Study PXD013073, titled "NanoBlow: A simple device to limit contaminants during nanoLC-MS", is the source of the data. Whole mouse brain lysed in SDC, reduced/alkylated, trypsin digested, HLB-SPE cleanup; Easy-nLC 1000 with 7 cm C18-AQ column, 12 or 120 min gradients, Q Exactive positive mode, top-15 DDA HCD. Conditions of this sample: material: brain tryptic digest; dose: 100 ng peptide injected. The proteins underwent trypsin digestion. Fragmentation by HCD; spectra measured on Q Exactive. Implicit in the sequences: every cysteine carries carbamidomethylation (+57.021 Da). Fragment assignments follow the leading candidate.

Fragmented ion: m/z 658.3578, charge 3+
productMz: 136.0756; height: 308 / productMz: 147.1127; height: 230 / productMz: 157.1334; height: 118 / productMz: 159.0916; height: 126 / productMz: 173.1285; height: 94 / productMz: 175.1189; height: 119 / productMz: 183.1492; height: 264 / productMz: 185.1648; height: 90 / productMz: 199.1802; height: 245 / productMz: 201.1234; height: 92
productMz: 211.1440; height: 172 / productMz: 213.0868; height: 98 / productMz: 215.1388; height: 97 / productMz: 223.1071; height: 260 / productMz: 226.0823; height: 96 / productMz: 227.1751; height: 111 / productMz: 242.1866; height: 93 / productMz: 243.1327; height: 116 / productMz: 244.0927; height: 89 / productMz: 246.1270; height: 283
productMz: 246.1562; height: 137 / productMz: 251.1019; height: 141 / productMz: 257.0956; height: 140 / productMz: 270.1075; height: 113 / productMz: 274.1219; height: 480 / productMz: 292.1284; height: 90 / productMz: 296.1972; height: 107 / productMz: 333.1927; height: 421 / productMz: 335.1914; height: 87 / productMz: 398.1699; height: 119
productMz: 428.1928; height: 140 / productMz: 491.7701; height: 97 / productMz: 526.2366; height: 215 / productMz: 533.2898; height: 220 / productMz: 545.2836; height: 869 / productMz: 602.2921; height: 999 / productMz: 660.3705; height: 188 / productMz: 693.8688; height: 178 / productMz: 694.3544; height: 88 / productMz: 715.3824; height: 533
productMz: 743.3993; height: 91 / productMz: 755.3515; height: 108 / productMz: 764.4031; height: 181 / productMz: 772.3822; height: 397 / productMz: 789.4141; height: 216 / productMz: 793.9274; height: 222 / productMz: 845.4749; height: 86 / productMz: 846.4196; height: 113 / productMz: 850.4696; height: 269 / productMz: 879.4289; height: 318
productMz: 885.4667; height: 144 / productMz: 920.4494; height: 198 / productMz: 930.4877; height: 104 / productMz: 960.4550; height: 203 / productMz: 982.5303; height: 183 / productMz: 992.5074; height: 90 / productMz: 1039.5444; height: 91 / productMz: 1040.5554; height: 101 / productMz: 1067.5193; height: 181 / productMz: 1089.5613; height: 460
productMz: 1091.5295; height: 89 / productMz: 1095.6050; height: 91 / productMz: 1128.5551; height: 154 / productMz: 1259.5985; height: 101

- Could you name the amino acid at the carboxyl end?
  Lysine, i.e. K.

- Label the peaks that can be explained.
  - immonium Y, 136.0756
- y1+, 147.1127
- y3-H2O++, 159.0916
- a2+, 246.1270
- b2+, 274.1219
- y3+, 335.1914
- y9++, 491.7701
- y5+, 533.2898
- y12++, 693.8688
- y13++, 743.3993
- y14++, 793.9274
- y8+, 845.4749
- y15++, 850.4696
- y16++, 930.4877
- y9+, 982.5303
- y10+, 1095.6050

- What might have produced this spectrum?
  LCLTVYQLHALQPTSTK
Confidence in the match: 99%

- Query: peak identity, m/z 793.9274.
  The ion y14++ gives the peak at m/z 793.9274; it corresponds to the last 14 residues (TVYQLHALQPTSTK), charge 2+.

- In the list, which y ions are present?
  y1, y3, y5, y8, y9, y10, y12, y13, y14, y15 and y16.

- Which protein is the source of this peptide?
  Protein rogdi homolog (Rogdi, Q3TDK6), residues 199 to 215.